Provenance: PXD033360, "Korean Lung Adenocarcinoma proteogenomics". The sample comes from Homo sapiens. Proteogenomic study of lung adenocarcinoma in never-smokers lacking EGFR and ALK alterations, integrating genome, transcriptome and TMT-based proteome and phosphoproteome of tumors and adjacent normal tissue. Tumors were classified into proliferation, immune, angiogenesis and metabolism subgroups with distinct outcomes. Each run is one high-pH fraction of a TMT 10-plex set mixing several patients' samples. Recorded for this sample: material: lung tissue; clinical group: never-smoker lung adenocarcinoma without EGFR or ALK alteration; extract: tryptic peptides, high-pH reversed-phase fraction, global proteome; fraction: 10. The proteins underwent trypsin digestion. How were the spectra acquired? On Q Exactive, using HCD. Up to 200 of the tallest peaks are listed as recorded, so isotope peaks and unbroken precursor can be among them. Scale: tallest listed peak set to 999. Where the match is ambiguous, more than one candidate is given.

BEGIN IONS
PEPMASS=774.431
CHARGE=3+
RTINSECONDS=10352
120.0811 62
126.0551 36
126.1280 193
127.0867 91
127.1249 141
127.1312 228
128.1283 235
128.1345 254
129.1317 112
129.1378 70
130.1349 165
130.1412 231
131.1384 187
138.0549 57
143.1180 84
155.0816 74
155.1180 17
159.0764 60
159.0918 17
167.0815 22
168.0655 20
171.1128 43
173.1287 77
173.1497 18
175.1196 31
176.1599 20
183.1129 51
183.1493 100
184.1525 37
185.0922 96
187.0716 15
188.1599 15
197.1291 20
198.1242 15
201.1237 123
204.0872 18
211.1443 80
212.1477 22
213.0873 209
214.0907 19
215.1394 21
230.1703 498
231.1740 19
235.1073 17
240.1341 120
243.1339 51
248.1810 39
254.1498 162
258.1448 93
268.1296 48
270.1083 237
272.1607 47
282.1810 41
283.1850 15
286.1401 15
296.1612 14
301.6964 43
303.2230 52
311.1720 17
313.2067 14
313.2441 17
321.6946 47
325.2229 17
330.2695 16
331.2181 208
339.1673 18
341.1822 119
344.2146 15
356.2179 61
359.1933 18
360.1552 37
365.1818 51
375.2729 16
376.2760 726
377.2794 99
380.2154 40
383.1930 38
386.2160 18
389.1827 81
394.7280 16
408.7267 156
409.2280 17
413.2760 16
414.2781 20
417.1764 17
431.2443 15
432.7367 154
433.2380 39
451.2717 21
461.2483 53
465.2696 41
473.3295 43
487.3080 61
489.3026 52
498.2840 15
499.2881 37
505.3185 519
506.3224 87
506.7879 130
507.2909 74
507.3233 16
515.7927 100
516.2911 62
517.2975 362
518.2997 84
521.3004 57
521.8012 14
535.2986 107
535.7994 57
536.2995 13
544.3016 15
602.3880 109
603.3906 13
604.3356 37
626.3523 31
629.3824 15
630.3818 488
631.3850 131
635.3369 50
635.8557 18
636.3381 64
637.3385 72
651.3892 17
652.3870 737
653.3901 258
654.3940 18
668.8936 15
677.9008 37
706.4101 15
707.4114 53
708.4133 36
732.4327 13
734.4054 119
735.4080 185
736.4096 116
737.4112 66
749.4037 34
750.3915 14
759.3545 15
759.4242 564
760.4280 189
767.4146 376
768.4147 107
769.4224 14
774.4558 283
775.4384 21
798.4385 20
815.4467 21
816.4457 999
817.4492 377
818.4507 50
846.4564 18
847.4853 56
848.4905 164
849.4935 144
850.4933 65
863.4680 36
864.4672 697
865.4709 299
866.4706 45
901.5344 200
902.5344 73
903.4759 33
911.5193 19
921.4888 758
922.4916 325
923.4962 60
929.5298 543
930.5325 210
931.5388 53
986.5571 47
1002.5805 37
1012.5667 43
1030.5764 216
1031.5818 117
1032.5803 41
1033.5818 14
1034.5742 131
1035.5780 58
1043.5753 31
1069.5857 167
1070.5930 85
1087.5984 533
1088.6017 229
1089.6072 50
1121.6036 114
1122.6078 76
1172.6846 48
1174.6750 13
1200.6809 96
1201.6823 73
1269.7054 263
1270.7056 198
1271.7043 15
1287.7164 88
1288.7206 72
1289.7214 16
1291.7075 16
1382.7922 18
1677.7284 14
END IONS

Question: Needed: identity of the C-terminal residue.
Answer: Lysine, symbol K.

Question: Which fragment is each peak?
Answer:
y1 +K[+229.1629]	376.2760
y2 +Q[+0.9840]	505.3185
y3 +F	652.3870
y4 +D	767.4146
y5 +P	864.4672
y5++	432.7367
y6 +G	921.4888
y6++	461.2483
y7 +I	1034.5742
y8 +S	1121.6036
y10 +GL	1291.7075
y14++	846.4564
b1 +[+229.1629]-T	331.2181
b2 +W	517.2975
b3 +I	630.3818
b4 +E	759.4242
b5 +G	816.4457
b6 +L	929.5298
b7 +T	1030.5764
b8 +G	1087.5984
b9 +L	1200.6809
b10 +S	1287.7164
y2-H2O	487.3080
y4-H2O	749.4037
y4-NH3	750.3915
y6-H2O	903.4759
b2-H2O	499.2881
b5-H2O	798.4385
b6-H2O	911.5193
b7-H2O	1012.5667
b8-H2O	1069.5857
b10-H2O	1269.7054
b11-H2O	1382.7922
a1	303.2230
a2	489.3026
a3	602.3880
a6	901.5344
a7	1002.5805
a9	1172.6846
int(GP-CO)	127.0867
int(GL-CO)	143.1180
int(GP)	155.0816
int(TG)	159.0764
int(GL)	171.1128
int(LS-CO)	173.1287
int(LS-H2O)	183.1129
int(PD-CO)	185.0922
int(EG)	187.0716
int(LT-H2O)	197.1291
int(LS)	201.1237
int(PD)	213.0873
int(LT)	215.1394
int(GLS-H2O)	240.1341
int(IE)	243.1339
int(GLT-H2O)	254.1498
int(GLS)	258.1448
int(GPD)	270.1083
int(GLT)	272.1607
int(TGLS)	359.1933
int(PDF)	360.1552
int(IGPD)	383.1930
int(GPDF)	417.1764
immonium F	120.0811
immonium W	159.0918
whole tag	230.1703
tag reporter	126.1280
tag reporter	127.1249
tag reporter	127.1312
tag reporter	128.1283
tag reporter	128.1345
tag reporter	129.1317
tag reporter	129.1378
tag reporter	130.1349
tag reporter	130.1412
tag reporter	131.1384
int(PD) M+1	214.0907
whole tag M+1	231.1740
y1 M+1	377.2794
y5++ M+1	433.2380
y2 M+1	506.3224
y2 M+2	507.3233
b2 M+1	518.2997
a3 M+1	603.3906
b3 M+1	631.3850
y3 M+1	653.3901
y3 M+2	654.3940
b4 M+1	760.4280
y4 M+1	768.4147
y4 M+2	769.4224
b5 M+1	817.4492
b5 M+2	818.4507
y5 M+1	865.4709
y5 M+2	866.4706
a6 M+1	902.5344
y6 M+1	922.4916
y6 M+2	923.4962
b6 M+1	930.5325
b6 M+2	931.5388
b7 M+1	1031.5818
b7 M+2	1032.5803
b7 M+3	1033.5818
y7 M+1	1035.5780
b8-H2O M+1	1070.5930
b8 M+1	1088.6017
b8 M+2	1089.6072
y8 M+1	1122.6078
b9 M+1	1201.6823
b10-H2O M+1	1270.7056
b10-H2O M+2	1271.7043
b10 M+1	1288.7206
b10 M+2	1289.7214

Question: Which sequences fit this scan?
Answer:
1. [+229.1629]-TWIEGLTGLSIGPDFQ[+0.9840]K[+229.1629] | 0.99

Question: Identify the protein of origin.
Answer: Calponin-2 (CNN2, Q99439), residues 36 to 52.

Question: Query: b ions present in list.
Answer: b1, b2, b3, b4, b5, b6, b7, b8, b9 and b10.